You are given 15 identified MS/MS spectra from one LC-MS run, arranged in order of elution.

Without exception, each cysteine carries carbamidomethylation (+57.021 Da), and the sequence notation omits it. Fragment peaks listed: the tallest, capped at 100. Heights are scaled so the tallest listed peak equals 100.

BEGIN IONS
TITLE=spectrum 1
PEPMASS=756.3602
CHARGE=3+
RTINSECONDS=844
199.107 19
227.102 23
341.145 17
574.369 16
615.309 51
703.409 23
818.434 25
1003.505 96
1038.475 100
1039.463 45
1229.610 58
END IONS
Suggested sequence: YREVM[+15.9949]GATNPENADEGTIRK (good, 90%)
Chemical formula: C93H151N29O35S | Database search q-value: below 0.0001 | From protein: Nucleoside diphosphate kinase (ndk, B8GW43) | Location: 85-104 | Protein's organism: Caulobacter vibrioides | Order taken from the database: Y1-N9, P10-E11, N12-A13, G16-K20
Annotated peaks: 199.107 = internal PE-CO, 227.102 = internal PE, 341.145 = internal NPE, 574.369 = y5, 615.309 = y11++, 703.409 = y6, 818.434 = y7, 1003.505 = y9, 1038.475 = b9, 1229.610 = y11

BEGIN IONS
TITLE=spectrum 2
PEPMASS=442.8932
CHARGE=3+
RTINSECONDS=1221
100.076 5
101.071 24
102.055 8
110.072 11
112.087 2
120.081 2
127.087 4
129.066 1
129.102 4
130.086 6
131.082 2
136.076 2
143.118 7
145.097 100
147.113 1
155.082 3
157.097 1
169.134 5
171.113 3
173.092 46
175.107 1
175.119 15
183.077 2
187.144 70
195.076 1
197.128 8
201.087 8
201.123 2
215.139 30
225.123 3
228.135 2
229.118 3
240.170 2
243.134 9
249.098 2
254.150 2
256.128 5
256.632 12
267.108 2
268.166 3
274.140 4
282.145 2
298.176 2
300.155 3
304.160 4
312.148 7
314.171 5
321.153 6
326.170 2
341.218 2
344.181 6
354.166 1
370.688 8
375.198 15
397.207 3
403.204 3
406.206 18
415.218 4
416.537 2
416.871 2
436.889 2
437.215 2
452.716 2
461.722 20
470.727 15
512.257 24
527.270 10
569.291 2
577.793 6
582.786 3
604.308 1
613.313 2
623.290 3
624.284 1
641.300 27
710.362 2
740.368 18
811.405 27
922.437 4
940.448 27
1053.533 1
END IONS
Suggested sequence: TATLEAVEHAER (firm, 99%)
Chemical formula: C55H91N17O21 | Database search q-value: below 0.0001 | From protein: DUF883 domain-containing protein (CCNA_03674, A0A0H3CC69) | Location: 16-27 | Protein's organism: Caulobacter vibrioides | Order taken from the database: none
Annotated peaks: 102.055 = imm(E), 110.072 = imm(H), 112.087 = imm(R-NH3), 143.118 = internal AV-CO, 145.097 = a2, 155.082 = b2-H2O, 171.113 = internal AV, 173.092 = b2, 175.119 = y1, 183.077 = internal EA-H2O, 187.144 = internal TL-CO, 197.128 = internal TL-H2O, 201.087 = internal EA, 201.123 = internal VE-CO, 215.139 = internal TL, 225.123 = internal LE-H2O, 229.118 = internal VE, 243.134 = internal LE, 249.098 = internal EH-H2O, 256.128 = b3-H2O, 256.632 = y4++, 267.108 = internal EH, 274.140 = b3, 282.145 = internal EAV-H2O, 300.155 = internal EAV, 304.160 = y2, 312.148 = y5-H2O++, 314.171 = internal LEA, 321.153 = y5++, 326.170 = internal TLE-H2O, 344.181 = internal TLE, 370.688 = y6++, 375.198 = y3, 406.206 = y7++, 415.218 = internal ATLE, 436.889 = p-H2O+++, 437.215 = p-NH3+++, 461.722 = y8-H2O++, 470.727 = y8++, 512.257 = y4, 527.270 = y9++, 569.291 = b6-H2O, 577.793 = y10++, 604.308 = y11-H2O++, 613.313 = y11++, 623.290 = y5-H2O, 641.300 = y5, 740.368 = y6, 811.405 = y7, 922.437 = y8-H2O, 940.448 = y8, 1053.533 = y9

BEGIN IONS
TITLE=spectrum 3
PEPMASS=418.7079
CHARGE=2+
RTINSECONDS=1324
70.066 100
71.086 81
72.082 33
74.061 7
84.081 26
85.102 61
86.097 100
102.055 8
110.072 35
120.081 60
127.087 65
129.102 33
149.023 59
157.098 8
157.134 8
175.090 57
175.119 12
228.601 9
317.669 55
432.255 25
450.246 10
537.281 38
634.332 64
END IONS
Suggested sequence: AMPSFQR (firm, 99%)
Chemical formula: C36H57N11O10S | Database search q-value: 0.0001 | From protein: Ribonucleoside-diphosphate reductase (CCNA_03607, A0A0H3CC10) | Location: 286-292 | Protein's organism: Caulobacter vibrioides | Order taken from the database: A1-M2, F5-Q6
Annotated peaks: 70.066 = imm(P), 120.081 = imm(F), 175.090 = a2, 175.119 = y1, 317.669 = y5++, 450.246 = y3, 537.281 = y4, 634.332 = y5

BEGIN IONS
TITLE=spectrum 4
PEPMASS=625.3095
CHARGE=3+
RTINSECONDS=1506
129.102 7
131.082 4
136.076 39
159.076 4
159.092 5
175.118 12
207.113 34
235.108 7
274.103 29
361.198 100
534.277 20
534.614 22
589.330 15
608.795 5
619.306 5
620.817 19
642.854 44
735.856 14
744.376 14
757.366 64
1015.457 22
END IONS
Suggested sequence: TGDLSALPSRRDEDWR (good, 90%)
Chemical formula: C78H124N26O28 | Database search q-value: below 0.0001 | From protein: FeS assembly protein SufD (sufD, A0A0H3C7S9) | Location: 9-24 | Protein's organism: Caulobacter vibrioides | Order taken from the database: T1-G2, S5-L7, P8-D14
Annotated peaks: 131.082 = a2, 159.076 = b2, 159.092 = imm(W), 175.118 = y1, 274.103 = b3, 361.198 = y2, 534.277 = y13+++, 534.614 = y13+++ M+1, 608.795 = y9++, 619.306 = p-H2O+++, 735.856 = y12-NH3++, 744.376 = y12++, 757.366 = b14++

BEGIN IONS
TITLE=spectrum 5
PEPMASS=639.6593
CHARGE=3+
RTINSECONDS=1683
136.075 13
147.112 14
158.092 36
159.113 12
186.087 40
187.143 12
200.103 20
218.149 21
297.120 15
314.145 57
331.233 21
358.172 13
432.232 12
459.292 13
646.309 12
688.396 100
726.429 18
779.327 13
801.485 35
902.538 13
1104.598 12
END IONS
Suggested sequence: NAQAGGVSEGGSTITQQLAK (good, 90%)
Chemical formula: C78H133N25O31 | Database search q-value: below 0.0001 | From protein: Multimodular transpeptidase-transglycosylase PBP 1A (pbp1A, A0A0H3C701) | Location: 274-293 | Protein's organism: Caulobacter vibrioides | Order taken from the database: N1-A2, A4-T13, T15-Q16
Annotated peaks: 147.112 = y1, 158.092 = a2, 186.087 = b2, 200.103 = internal AQ, 218.149 = y2, 297.120 = b3-NH3, 314.145 = b3, 331.233 = y3, 358.172 = internal TQQ, 459.292 = y4, 688.396 = y6, 801.485 = y7

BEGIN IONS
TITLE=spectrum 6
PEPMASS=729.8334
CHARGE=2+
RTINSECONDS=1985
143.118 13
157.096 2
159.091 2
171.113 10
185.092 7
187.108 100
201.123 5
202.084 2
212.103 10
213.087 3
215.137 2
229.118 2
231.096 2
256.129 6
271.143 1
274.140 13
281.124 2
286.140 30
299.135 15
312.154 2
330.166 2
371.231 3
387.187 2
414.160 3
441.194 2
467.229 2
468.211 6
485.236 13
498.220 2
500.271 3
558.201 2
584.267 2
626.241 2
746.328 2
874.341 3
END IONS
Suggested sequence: GIDITEETDPNSPA (good, 90%)
Chemical formula: C60H95N15O27 | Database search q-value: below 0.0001 | From protein: Amino acid permease (CCNA_01242, A0A0H3C7N3) | Location: 518-531 | Protein's organism: Caulobacter vibrioides | Order taken from the database: G1-I2, I4-T5, E6-D9, P10-N11, P13-A14
Annotated peaks: 143.118 = a2, 157.096 = internal SP-CO, 171.113 = b2, 185.092 = internal SP, 187.108 = y2, 201.123 = internal ID-CO, 202.084 = internal NS, 212.103 = internal PN, 213.087 = internal DP, 215.137 = internal IT, 229.118 = internal ID, 231.096 = internal TE, 256.129 = y3-H2O, 274.140 = y3, 281.124 = internal PNS-H2O, 286.140 = b3, 299.135 = internal PNS, 312.154 = internal DIT-H2O, 330.166 = internal DIT, 414.160 = internal DPNS, 467.229 = y5-H2O, 468.211 = y5-NH3, 485.236 = y5, 500.271 = b5

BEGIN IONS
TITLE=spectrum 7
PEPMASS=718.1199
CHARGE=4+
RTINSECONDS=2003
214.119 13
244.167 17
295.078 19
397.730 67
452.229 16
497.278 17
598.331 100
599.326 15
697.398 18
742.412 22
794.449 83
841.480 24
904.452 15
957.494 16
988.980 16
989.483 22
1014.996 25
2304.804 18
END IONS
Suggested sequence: NVEKGTIVFEDEDGSKVEVPVTGGHVK (good, 90%)
Chemical formula: C125H201N33O44 | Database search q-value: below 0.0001 | From protein: Lysine--tRNA ligase (lysS, B8GXH3) | Location: 235-261 | Protein's organism: Caulobacter vibrioides | Order taken from the database: N1-V2, E3-I7, F9-E18, G23-K27
Annotated peaks: 214.119 = b2, 397.730 = y8++, 497.278 = y5, 598.331 = y6, 697.398 = y7, 742.412 = b7, 794.449 = y8, 841.480 = b8, 988.980 = b18++, 989.483 = b18++ M+1, 1014.996 = y19++

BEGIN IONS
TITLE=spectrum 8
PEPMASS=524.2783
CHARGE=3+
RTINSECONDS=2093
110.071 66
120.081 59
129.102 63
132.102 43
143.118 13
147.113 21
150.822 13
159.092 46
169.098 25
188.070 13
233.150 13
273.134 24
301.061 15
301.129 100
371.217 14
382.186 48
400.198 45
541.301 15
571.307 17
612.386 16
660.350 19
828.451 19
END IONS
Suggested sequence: HYVPEVTRVEQTL (good, 90%)
Chemical formula: C70H111N19O22 | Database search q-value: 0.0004 | From protein: Mitochondrial-type Fe-S cluster assembly protein NFU (CCNA_00060, A0A0H3C5V1) | Location: 178-190 | Protein's organism: Caulobacter vibrioides | Order taken from the database: H1-Y2, P4-V9, E10-Q11
Annotated peaks: 110.071 = imm(H), 132.102 = y1, 233.150 = y2, 273.134 = a2, 301.129 = b2, 382.186 = b3-H2O, 400.198 = b3, 541.301 = b9++, 571.307 = y5-H2O, 828.451 = y7-H2O

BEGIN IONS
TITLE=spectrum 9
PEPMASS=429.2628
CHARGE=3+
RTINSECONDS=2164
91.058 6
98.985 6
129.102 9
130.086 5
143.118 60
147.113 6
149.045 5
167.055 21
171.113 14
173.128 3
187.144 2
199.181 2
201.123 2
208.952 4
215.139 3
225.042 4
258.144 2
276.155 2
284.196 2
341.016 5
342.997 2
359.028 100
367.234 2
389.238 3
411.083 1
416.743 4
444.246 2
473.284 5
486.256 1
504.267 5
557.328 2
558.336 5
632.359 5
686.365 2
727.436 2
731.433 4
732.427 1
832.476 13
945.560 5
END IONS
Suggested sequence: AVGLITVKDIEK (firm, 99%)
Chemical formula: C58H104N14O18 | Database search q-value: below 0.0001 | From protein: Inosine-5'-monophosphate dehydrogenase (guaB, A0A0H3C768) | Location: 190-201 | Protein's organism: Caulobacter vibrioides | Order taken from the database: A1-V2, G3-L4
Annotated peaks: 129.102 = y1-H2O, 130.086 = y1-NH3, 143.118 = a2, 147.113 = y1, 171.113 = b2, 173.128 = internal TV-CO, 187.144 = internal IT-CO, 201.123 = internal TV, 215.139 = internal IT, 258.144 = y2-H2O, 276.155 = y2, 284.196 = internal GLI, 389.238 = y3, 416.743 = y7++, 444.246 = internal TVKD, 473.284 = y8++, 486.256 = y4-H2O, 504.267 = y4, 558.336 = y10++, 632.359 = y5, 731.433 = y6, 832.476 = y7, 945.560 = y8

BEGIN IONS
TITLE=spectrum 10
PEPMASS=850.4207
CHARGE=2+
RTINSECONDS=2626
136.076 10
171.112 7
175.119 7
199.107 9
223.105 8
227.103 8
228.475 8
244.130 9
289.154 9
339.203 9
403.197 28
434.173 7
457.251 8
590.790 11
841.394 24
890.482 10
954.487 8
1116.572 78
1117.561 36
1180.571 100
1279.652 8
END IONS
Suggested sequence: LGVSYPEIYEM[+15.9949]QVR (good, 90%)
Chemical formula: C76H118N18O24S | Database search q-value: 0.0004 | From protein: Pyruvate, phosphate dikinase (CCNA_01538, A0A0H3C7L8) | Location: 689-702 | Protein's organism: Caulobacter vibrioides | Order taken from the database: L1-G2, V3-Y5, P6-E7, Y9-V13
Annotated peaks: 136.076 = imm(Y), 171.112 = b2, 175.119 = y1, 199.107 = internal PE-CO, 227.103 = internal PE, 244.130 = internal GVS, 339.203 = b4-H2O, 590.790 = y9++, 841.394 = y6, 890.482 = y7-CH4SO, 954.487 = y7, 1116.572 = y9-CH4SO, 1180.571 = y9

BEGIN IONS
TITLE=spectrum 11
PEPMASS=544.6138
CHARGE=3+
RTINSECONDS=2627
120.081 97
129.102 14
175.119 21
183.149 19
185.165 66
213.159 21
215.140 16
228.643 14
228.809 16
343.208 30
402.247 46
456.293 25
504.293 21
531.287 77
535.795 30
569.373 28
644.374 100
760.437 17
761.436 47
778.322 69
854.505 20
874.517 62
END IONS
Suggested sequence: KEEDFEPLIEINR (good, 90%)
Chemical formula: C72H114N18O25 | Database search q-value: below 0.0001 | From protein: Protein FlaF (flaF, P21295) | Location: 77-89 | Protein's organism: Caulobacter vibrioides | Order taken from the database: K1-E6, P7-L8, I11-N12
Annotated peaks: 120.081 = imm(F), 175.119 = y1, 402.247 = y3, 531.287 = y4, 644.374 = y5, 778.322 = b6, 854.505 = y7

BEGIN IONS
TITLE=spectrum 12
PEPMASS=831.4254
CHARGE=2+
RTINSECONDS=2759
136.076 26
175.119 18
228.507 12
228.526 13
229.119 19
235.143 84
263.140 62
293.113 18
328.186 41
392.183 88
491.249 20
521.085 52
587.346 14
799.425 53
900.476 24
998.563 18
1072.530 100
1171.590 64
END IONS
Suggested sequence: VYEVVGDTPDLDIAR (firm, 99%)
Chemical formula: C73H116N18O26 | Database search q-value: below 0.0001 | From protein: Beta/gamma crystallin family protein (CCNA_01076, A0A0H3C6F3) | Location: 137-151 | Protein's organism: Caulobacter vibrioides | Order taken from the database: V1-Y2, G6-D7, P9-D10, L11-A14
Annotated peaks: 136.076 = imm(Y), 175.119 = y1, 229.119 = internal EV, 235.143 = a2, 263.140 = b2, 293.113 = internal YE, 328.186 = internal EVV, 392.183 = b3, 491.249 = b4, 587.346 = y5, 799.425 = y7, 900.476 = y8, 1072.530 = y10, 1171.590 = y11

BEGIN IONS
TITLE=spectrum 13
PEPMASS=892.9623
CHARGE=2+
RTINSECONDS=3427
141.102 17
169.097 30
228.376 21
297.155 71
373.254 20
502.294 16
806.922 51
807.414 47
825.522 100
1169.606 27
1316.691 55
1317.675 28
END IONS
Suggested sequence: TAPAQFNDDPILEVVR (good, 90%)
Chemical formula: C79H125N21O26 | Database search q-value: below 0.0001 | From protein: Chromosome partition protein Smc (smc, B8GZ28) | Location: 90-105 | Protein's organism: Caulobacter vibrioides | Order taken from the database: T1-A2, P3-Q5, N7-D9, P10-L12, V14-R16
Annotated peaks: 141.102 = internal AP-CO, 169.097 = internal AP, 297.155 = internal PAQ, 373.254 = y3, 502.294 = y4, 806.922 = y14++, 825.522 = y7, 1169.606 = y10, 1316.691 = y11

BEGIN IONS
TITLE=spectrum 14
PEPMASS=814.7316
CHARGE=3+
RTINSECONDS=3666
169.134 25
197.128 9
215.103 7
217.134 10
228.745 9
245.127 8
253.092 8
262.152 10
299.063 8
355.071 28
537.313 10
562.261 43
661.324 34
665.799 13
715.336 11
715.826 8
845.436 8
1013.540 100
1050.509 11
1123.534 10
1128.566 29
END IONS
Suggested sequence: VPFGENVFTWHDPAALVGGGESR (good, 90%)
Chemical formula: C111H160N30O33 | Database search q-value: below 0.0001 | From protein: Ribonuclease E (rne, A0A0H3CAR6) | Location: 692-714 | Protein's organism: Caulobacter vibrioides | Order taken from the database: V1-P2, F3-H11, P13-A14, A15-L16, G18-E21, S22-R23
Annotated peaks: 169.134 = a2, 197.128 = b2, 245.127 = y2-NH3, 253.092 = internal HD, 262.152 = y2, 562.261 = y6, 661.324 = y7, 715.336 = b12++, 845.436 = y9, 1013.540 = y11, 1123.534 = y21++, 1128.566 = y12

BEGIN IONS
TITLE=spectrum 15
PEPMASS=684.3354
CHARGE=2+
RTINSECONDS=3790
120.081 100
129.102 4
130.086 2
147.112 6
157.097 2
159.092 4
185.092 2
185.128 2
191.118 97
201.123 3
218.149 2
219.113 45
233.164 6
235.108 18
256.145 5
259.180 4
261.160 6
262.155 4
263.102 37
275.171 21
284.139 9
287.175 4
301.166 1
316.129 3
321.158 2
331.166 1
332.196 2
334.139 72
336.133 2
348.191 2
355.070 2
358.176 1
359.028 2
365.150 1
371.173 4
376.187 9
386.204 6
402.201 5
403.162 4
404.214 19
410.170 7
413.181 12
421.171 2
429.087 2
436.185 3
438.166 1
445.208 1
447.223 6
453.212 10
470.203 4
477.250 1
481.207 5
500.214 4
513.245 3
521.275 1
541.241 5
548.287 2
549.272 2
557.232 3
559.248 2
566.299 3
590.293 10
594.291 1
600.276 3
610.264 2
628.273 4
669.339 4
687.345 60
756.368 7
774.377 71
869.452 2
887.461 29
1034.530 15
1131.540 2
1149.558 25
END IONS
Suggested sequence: AFDFLSPWEGAK (firm, 99%)
Chemical formula: C66H90N14O18 | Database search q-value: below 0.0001 | From protein: NADH-quinone oxidoreductase subunit C (nuoC, Q9A6X2) | Location: 176-187 | Protein's organism: Caulobacter vibrioides | Order taken from the database: A1-F2
Annotated peaks: 120.081 = imm(F), 129.102 = y1-H2O, 130.086 = y1-NH3, 147.112 = y1, 157.097 = internal SP-CO, 159.092 = imm(W), 185.092 = internal SP, 191.118 = a2, 201.123 = y2-NH3, 218.149 = y2, 219.113 = b2, 233.164 = internal FL-CO, 235.108 = internal FD-CO, 256.145 = internal PW-CO, 261.160 = internal FL, 263.102 = internal FD, 275.171 = y3, 284.139 = internal PW, 316.129 = b3-H2O, 334.139 = b3, 348.191 = internal FLS, 371.173 = internal SPW, 376.187 = internal DFL, 386.204 = y4-H2O, 404.214 = y4, 410.170 = internal FDF, 413.181 = internal PWE, 453.212 = a4, 470.203 = internal PWEG, 481.207 = b4, 500.214 = internal SPWE, 541.241 = internal PWEGA, 566.299 = a5, 590.293 = y5, 594.291 = b5, 669.339 = y6-H2O, 687.345 = y6, 756.368 = y7-H2O, 774.377 = y7, 869.452 = y8-H2O, 887.461 = y8, 1034.530 = y9, 1131.540 = y10-H2O, 1149.558 = y10

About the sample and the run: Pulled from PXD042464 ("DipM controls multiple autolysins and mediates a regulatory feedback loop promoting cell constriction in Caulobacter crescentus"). This sample is of Caulobacter vibrioides origin. Experimental condition: strain: NA1000 derivative; material: cells; extract: anti-FLAG co-immunoprecipitation after formaldehyde crosslinking. Digestion of the proteins employed trypsin. Fragmentation: HCD; instrument: Q Exactive Plus.